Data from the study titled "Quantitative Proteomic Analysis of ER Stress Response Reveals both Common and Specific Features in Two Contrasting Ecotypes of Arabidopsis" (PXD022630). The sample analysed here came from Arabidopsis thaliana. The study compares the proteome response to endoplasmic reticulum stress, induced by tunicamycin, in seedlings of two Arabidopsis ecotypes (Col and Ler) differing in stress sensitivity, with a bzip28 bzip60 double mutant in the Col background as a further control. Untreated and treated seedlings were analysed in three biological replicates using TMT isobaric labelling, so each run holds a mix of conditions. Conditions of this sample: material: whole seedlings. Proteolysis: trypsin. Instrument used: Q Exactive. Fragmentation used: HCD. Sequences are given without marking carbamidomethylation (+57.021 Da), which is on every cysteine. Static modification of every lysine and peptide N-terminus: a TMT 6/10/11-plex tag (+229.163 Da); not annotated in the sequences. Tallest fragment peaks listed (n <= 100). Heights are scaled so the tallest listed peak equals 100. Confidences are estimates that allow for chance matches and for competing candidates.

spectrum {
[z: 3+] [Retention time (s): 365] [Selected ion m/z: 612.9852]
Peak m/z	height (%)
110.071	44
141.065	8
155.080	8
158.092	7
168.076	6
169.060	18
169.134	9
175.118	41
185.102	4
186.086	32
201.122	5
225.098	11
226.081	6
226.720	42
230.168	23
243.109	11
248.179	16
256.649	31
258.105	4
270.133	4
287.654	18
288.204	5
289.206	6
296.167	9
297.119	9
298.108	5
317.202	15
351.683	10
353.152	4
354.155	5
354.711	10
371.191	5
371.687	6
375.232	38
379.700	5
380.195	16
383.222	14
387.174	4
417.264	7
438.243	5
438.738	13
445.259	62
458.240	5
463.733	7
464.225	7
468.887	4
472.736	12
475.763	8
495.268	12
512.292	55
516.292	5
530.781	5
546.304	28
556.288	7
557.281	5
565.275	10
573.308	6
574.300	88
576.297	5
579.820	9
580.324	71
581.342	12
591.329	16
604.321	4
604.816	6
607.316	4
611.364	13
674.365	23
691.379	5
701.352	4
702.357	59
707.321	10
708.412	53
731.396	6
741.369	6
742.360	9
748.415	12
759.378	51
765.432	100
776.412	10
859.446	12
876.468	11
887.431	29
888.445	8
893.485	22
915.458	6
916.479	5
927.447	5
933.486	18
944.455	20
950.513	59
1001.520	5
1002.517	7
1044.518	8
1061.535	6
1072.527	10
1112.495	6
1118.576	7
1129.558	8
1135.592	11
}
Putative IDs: {"SQEQGQGQGPVHSIR": "99%"}
Mods: only the fixed ones | Molecular formula: C73[13C]4H126N25[15N]O26 | Order not shown by the fragments: none
Matched peaks: immonium H 110.07, int(GP) 155.08, y1-NH3+ 158.09, y1+ 175.12, int(QG) 186.09, int(SI) 201.12, int(HS) 225.10, tag ion 230.17, int(GQG) 243.11, y4++ 256.65, int(QE) 258.11, y2+ 288.20, a1+ 289.21, b1+ 317.20, y6++ 354.71, y3+ 375.23, y7++ 383.22, a2+ 417.26, y8-H2O++ 438.24, y8-NH3++ 438.74, b2+ 445.26, y9++ 475.76, y4-NH3+ 495.27, y4+ 512.29, y10-H2O++ 530.78, a3+ 546.30, b3-H2O+ 556.29, b3-NH3+ 557.28, b3+ 574.30, p-NH3+++ 607.32, y5+ 611.36, a4+ 674.37, y6-NH3+ 691.38, b4+ 702.36, y6+ 708.41, a5+ 731.40, b5-H2O+ 741.37, b5-NH3+ 742.36, y7-NH3+ 748.42, b5+ 759.38, y7+ 765.43, a6+ 859.45, y8-NH3+ 876.47, b6+ 887.43, b6+ M+1 888.45, y8+ 893.49, b7-NH3+ 927.45, y9-NH3+ 933.49, b7+ 944.46, y9+ 950.51, a8+ 1044.52, y10-NH3+ 1061.54, b8+ 1072.53, b9-NH3+ 1112.50, y11-NH3+ 1118.58, b9+ 1129.56, y11+ 1135.59